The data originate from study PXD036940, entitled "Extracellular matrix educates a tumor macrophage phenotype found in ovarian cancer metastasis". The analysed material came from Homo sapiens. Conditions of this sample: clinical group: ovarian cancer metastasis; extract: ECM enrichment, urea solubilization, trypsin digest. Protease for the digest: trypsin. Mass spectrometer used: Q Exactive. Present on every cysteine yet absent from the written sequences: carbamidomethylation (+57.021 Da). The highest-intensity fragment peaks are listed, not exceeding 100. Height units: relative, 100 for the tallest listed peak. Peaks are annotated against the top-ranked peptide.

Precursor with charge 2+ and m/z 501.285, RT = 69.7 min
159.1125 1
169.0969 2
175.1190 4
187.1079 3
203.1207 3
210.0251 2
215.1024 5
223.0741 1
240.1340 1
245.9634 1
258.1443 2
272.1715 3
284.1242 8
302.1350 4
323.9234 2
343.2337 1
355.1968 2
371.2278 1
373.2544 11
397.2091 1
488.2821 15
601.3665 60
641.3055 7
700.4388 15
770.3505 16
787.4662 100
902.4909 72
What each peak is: 175.1190 -> y1+, 373.2544 -> y3+, 488.2821 -> y4+, 601.3665 -> y5+, 700.4388 -> y6+, 787.4662 -> y7+, 902.4909 -> y8+, 215.1024 -> b2+, 302.1350 -> b3+, 284.1242 -> b3-H2O+, 187.1079 -> a2+
Best hit: VDSVLDVVR
Probability: 99%
Calculated monoisotopic mass: 1000.5553 Da | Share of listed intensity explained: 86% | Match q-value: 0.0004 | Neutral mass: 1000.555 Da | Order not fixed by the main ion series: none